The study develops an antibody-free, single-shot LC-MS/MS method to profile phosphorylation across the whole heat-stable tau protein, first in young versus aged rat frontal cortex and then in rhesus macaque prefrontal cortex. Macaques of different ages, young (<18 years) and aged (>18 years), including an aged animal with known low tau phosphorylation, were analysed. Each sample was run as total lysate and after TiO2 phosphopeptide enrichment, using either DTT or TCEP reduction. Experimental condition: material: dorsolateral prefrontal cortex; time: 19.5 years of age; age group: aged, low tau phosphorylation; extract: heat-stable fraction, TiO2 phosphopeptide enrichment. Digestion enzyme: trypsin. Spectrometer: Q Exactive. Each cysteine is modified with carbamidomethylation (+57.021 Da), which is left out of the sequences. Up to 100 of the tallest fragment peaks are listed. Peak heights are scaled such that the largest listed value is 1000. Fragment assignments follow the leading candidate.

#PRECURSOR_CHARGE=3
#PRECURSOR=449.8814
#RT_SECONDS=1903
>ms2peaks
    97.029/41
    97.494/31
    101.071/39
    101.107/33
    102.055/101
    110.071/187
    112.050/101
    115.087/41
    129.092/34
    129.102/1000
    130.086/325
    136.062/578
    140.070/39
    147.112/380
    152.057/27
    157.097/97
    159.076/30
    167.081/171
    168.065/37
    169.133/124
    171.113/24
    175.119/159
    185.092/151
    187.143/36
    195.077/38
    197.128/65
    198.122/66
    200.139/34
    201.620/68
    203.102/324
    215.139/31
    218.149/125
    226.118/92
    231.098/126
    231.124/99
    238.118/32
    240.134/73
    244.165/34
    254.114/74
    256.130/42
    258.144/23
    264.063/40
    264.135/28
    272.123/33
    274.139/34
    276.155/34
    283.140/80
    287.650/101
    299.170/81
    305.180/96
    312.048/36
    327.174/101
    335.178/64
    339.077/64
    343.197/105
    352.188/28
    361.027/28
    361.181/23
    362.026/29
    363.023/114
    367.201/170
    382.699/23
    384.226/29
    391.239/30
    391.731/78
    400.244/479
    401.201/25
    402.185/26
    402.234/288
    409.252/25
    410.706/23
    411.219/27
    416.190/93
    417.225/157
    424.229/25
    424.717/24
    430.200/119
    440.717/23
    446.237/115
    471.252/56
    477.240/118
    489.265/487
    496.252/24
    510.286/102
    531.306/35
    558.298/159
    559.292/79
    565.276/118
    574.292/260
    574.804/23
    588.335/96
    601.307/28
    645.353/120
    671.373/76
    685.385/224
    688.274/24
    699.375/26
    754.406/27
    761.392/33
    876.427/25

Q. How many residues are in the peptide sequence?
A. Residues: 12.

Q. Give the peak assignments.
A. 147.112 is y1 +K | 218.149 is y2 +A | 305.180 is y3 +S | 402.234 is y4 +P | 201.620 is y4^2 | 489.265 is y5 +S | 588.335 is y6 +V | 685.385 is y7 +P | 343.197 is y7^2 | 231.098 is b2 +TE | 496.252 is b4 +KH | 129.102 is y1-H2O | 130.086 is y1-NH3 | 200.139 is y2-H2O | 384.226 is y4-H2O | 471.252 is y5-H2O | 754.406 is y8-H3PO4 | 446.237 is y9-H3PO4^2 | 510.286 is y10-H3PO4^2 | 574.804 is y11-H3PO4^2 | 565.276 is b5-H3PO4 | 283.140 is b5-H3PO4^2 | 761.392 is b7-H3PO4 | 424.717 is b8-H3PO4^2 | 203.102 is a2 | 417.225 is prec-H3PO4^3 | 238.118 is internal PSA-H2O | 254.114 is internal SPS-H2O | 256.130 is internal PSA | 272.123 is internal SPS | 101.107 is K immonium | 102.055 is E immonium | 110.071 is H immonium

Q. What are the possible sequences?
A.
1. TEKHS[Phospho]PVSPSAK | 99%

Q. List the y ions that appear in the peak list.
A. y1, y2, y3, y4, y5, y6 and y7.

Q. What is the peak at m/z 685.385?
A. The peak at m/z 685.385 belongs to y7, i.e. the last 7 residues (PVSPSAK), charge 1+.

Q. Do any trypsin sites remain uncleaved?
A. Missed after K3; count 1.